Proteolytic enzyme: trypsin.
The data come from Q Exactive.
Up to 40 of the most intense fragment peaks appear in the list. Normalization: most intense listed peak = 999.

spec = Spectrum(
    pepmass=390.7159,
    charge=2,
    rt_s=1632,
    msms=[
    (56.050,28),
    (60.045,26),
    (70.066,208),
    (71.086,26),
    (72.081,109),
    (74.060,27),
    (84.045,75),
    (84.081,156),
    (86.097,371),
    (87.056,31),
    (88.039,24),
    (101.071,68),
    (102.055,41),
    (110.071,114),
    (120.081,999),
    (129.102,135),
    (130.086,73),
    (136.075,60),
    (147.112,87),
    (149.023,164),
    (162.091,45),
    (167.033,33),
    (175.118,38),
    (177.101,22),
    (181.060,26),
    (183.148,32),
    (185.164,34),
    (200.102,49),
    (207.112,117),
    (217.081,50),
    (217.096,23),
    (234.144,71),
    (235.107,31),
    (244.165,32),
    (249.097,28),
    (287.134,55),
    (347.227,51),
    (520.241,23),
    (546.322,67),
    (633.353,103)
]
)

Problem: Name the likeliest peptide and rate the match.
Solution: FSAQLSK
Posterior probability: 99%

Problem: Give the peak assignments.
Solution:
mz,ion
60.045,imm S
84.045,imm Q-NH3
84.081,imm K-NH3
86.097,imm L/I
101.071,imm Q
120.081,imm F
129.102,y1-H2O
130.086,y1-NH3
147.112,y1
200.102,int(AQ)
207.112,a2
217.096,b2-H2O
234.144,y2
235.107,b2
287.134,int(SAQ)
347.227,y3
546.322,y5
633.353,y6